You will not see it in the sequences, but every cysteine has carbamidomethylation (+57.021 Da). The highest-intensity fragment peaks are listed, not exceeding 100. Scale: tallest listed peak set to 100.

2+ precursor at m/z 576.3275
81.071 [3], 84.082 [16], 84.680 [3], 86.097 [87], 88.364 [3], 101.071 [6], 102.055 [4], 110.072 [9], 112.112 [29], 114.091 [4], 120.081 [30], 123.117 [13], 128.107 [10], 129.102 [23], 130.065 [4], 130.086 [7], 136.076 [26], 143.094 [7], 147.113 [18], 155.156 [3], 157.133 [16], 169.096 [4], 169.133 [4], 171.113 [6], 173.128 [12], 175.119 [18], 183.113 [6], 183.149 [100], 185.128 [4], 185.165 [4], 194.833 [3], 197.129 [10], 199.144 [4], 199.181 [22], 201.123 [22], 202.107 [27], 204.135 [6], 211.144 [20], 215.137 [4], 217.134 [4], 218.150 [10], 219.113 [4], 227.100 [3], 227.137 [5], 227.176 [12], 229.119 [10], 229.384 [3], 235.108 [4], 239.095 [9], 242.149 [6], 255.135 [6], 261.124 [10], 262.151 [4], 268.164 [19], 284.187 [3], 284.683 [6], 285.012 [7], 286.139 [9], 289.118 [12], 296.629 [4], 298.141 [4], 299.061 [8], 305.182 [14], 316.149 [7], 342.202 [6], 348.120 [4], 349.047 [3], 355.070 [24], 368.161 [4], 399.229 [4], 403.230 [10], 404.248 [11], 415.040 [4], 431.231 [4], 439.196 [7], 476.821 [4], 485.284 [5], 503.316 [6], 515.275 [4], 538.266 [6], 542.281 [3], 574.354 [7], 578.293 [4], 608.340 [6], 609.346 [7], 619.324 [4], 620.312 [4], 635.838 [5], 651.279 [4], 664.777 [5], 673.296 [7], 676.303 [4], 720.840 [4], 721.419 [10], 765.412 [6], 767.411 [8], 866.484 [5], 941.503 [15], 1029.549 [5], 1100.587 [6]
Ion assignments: 147.113 y1 +K; 204.135 y2 +G; 305.182 y3 +T; 404.248 y4 +V; 503.316 y5 +V; 574.354 y6 +A; 721.419 y7 +F; 941.503 y9 +GY; 211.144 b2 +[+26.0157]-AL; 268.164 b3 +G; 431.231 b4 +Y; 578.293 b5 +F; 129.102 y1-H2O; 130.086 y1-NH3; 866.484 y8-H2O; 183.149 a2; 403.230 a4; 368.161 internal GYF; 439.196 internal GYFA; 84.082 imm. K-NH3; 86.097 imm. L/I; 120.081 imm. F; 136.076 imm. Y
Likeliest peptide: [+26.0157]-ALGYFAVVTGK
Estimated confidence: fairly confident
Modifications: an acetaldehyde adduct on the N-terminus
Calculated mass: 1150.6386 Da
Neutral mass: 1150.640 Da
Residues the ladder does not order: A1-L2

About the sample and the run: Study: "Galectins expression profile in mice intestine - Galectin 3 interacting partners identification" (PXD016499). This sample is of Mus musculus origin. The sample: strain: C57BL/6; material: jejunum enterocytes. Digest: trypsin. Tandem mass spectra were obtained by HCD.